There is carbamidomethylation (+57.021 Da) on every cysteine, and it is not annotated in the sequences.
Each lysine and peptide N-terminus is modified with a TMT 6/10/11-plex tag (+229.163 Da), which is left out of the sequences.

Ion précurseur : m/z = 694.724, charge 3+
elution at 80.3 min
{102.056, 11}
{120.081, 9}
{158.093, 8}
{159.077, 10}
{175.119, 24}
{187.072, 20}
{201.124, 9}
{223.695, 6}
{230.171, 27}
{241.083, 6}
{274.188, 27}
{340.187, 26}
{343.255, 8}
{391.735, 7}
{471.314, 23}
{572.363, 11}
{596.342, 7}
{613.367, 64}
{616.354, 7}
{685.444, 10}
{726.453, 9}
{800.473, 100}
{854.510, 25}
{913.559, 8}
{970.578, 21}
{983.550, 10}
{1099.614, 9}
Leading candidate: IQTLDLGEEGAIPLEVR
Reliability: 0.99
Chemical formula: C89[13C]4H157N22[15N]O30 | Calculated monoisotopic mass: 2081.1571 Da | Explained intensity: 91% | Protein's organism: Danio rerio
Matched peaks:
ion	m/z
imm. E	102.056
y(1)-NH3	158.093
internal GE-CO	159.077
y(1)	175.119
internal GE	187.072
whole tag	230.171
y(2)	274.188
internal PLE	340.187
b(1)	343.255
b(2)	471.314
b(3)	572.363
y(5)-NH3	596.342
y(5)	613.367
b(4)	685.444
y(6)	726.453
b(5)	800.473
y(8)	854.510
b(6)	913.559
b(7)	970.578
y(9)	983.550
b(8)	1099.614

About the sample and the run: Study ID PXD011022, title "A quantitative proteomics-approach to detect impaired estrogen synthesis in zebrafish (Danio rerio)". In terms of species, the sample is from Danio rerio. Conditions of this sample: material: testis; time: 21 days exposure. The proteins underwent trypsin digestion. Tandem mass spectra were obtained on Q Exactive.